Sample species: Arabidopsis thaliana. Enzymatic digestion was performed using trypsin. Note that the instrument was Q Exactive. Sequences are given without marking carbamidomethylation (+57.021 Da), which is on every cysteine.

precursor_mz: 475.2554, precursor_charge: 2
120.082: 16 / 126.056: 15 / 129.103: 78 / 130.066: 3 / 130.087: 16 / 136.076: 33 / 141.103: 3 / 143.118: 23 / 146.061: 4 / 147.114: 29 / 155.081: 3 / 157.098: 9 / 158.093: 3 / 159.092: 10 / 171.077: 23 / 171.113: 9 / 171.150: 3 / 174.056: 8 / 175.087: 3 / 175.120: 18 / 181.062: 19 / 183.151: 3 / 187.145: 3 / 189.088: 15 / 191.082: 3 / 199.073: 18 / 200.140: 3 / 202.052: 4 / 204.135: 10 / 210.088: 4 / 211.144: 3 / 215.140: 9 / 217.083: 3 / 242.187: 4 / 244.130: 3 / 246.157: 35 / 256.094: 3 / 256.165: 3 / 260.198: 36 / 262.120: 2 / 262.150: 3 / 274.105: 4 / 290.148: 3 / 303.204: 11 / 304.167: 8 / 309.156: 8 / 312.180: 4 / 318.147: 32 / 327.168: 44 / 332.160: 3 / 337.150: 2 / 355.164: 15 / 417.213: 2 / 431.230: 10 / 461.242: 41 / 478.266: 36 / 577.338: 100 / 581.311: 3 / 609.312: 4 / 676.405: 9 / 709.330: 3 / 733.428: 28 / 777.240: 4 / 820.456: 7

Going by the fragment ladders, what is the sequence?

The neutral mass calculated from the precursor m/z 475.2554 and charge 2+ is 948.496 Da.

y series (read from the C-terminus; start 19.018, water plus a proton):
y1 147.114: +128.096 = K
y2 260.198: +113.084 = L/I
y? 478.266: +218.068 = possibly A + M(+15.99), or M + S (order not shown)
y? 577.338: +99.072 = V
y? 676.405: +99.067 = V
y? 733.428: +57.023 = G
y? 820.456: +87.028 = S
From the final y ion to the whole peptide (MH+): 129.05 = E

The b series goes from the N-terminus, and its starting value is a proton (1.007):
b2 217.083: +216.076 = possibly D + T, or E + S (order not shown)
b3 274.105: +57.022 = G

Result: ESGVV[218.068 Da]LK, incomplete where a mass is shown. Any L could be I.

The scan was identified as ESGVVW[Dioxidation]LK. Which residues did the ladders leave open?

- W[Dioxidation]: calculated 218.069, observed 218.068
Its calculated mass is 948.492 Da, and the precursor gives 948.496.

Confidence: 90%
Matched peaks: 129.103 = y1-H2O+ | 130.087 = y1-NH3+ | 147.114 = y1+ | 157.098 = internal GV | 159.092 = immonium W | 189.088 = a2+ | 199.073 = b2-H2O+ | 217.083 = b2+ | 242.187 = y2-H2O+ | 244.130 = internal SGV | 256.094 = b3-H2O+ | 256.165 = internal GVV | 260.198 = y2+ | 274.105 = b3+ | 304.167 = internal W[Dioxidation]L-CO | 318.147 = internal VW[Dioxidation] | 332.160 = internal W[Dioxidation]L | 355.164 = b4-H2O+ | 417.213 = internal VVW[Dioxidation] | 431.230 = internal VW[Dioxidation]L | 461.242 = y3-NH3+ | 478.266 = y3+ | 577.338 = y4+ | 676.405 = y5+ | 733.428 = y6+ | 820.456 = y7+